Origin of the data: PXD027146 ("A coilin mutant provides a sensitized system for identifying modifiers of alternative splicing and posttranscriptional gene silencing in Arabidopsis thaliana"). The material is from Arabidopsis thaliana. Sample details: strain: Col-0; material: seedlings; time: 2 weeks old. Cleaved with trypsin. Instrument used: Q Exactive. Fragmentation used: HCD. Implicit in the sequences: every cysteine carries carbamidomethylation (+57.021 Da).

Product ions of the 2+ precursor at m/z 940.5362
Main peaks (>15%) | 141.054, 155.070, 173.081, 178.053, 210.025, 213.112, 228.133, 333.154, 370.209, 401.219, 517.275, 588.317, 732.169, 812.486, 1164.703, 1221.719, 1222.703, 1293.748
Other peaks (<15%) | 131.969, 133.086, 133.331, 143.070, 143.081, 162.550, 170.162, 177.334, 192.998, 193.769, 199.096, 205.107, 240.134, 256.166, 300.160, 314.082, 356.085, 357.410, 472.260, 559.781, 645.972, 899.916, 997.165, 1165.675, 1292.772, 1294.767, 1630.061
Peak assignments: y7 812.486, y11 1164.703, y12 +G 1221.719, y13 +A 1292.772, b1 +[Carbamyl]-V 143.081, b2 +I 256.166, b3 +N 370.209, b4 +F 517.275, b5 +A 588.317, PAA internal 240.134, NFA internal 333.154
Rank 1: [Carbamyl]-VINFAAGPAALPENVLLK
Est. probability: 0.40